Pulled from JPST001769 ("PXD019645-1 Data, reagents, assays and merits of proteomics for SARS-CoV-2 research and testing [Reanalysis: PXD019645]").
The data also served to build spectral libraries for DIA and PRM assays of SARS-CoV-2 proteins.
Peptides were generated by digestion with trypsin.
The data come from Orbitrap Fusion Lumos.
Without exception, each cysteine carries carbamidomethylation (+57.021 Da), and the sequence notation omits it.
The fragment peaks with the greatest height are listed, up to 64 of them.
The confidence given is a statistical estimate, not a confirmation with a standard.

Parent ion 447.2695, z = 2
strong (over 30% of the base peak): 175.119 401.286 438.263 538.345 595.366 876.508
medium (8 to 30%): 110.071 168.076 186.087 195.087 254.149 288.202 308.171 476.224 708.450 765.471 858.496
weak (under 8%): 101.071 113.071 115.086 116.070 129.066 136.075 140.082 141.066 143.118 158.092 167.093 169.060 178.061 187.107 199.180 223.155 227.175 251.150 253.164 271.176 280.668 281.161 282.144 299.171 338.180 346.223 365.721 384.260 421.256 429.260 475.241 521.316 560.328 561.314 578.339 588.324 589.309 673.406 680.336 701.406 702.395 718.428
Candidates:
#1 QGIGHLLR, 99%
Monoisotopic mass: 892.5243 Da; Intensity explained: 80%; Cleavages seen: 7 of 7; Order taken from the database: none
Fragment annotation: {"y1": 175.119, "y2": 288.202, "y3": 401.286, "y4": 538.345, "y5": 595.366, "y6": 708.450, "y7": 765.471, "b2": 186.087, "b3": 299.171, "y3-17": 384.260, "y4-17": 521.316, "y5-17": 578.339, "b2-18": 168.076, "b2-17": 169.060, "b3-18": 281.161, "b3-17": 282.144, "b4-18": 338.180, "b5-18": 475.241, "b5-17": 476.224, "b6-18": 588.324, "b6-17": 589.309, "b7-18": 701.406, "b7-17": 702.395, "a1": 101.071, "a2": 158.092, "a3": 271.176, "parent-18^2": 438.263, "GH-28 internal": 167.093, "GH internal": 195.087, "LL-28 internal": 199.180, "HL-28 internal": 223.155, "LL internal": 227.175, "HL internal": 251.150, "IGH internal": 308.171, "IGHL internal": 421.256, "immonium H": 110.071}